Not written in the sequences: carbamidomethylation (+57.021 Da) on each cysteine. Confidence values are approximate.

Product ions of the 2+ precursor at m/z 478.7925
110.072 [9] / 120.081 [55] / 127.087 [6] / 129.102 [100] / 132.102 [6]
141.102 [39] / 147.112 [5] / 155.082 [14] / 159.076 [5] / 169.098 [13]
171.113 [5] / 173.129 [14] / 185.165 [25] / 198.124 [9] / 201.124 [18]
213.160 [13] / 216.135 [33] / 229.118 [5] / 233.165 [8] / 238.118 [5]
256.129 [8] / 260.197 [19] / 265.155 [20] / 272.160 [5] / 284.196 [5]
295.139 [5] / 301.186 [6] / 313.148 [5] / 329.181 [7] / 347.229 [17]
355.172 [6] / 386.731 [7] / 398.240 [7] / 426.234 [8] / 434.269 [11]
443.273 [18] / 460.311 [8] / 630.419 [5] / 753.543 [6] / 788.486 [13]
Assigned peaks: 132.102 y1 | 260.197 y2 | 347.229 y3 | 460.311 y4 | 630.419 y6 | 788.486 y8 | 443.273 y9²⁺ | 169.098 b2 | 434.269 y9-H2O²⁺ | 141.102 a2 | 198.124 a3 | 238.118 int PGT-H2O | 256.129 int PGT | 272.160 int TGL | 284.196 int GLL | 313.148 int PGTG | 329.181 int GTGL | 426.234 int PGTGL
Rank 1: APGTGLLSKL
How sure: confident, 99%
PTMs: none; Elemental formula: C43H77N11O13; Calculated mass: 955.5702 Da; Precursor mass error: +0.2 ppm; Explained intensity: 35%; Bond coverage: 7 of 9; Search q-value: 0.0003; Species: Macrostomum lignano; Residues whose order the peaks leave open: G3-T4, G5-L6

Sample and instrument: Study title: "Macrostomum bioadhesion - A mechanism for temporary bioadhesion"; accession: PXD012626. This one is from Macrostomum lignano. Recorded for this sample: strain: DV1. Digestion enzyme: trypsin. Spectra were recorded on Q Exactive using HCD fragmentation.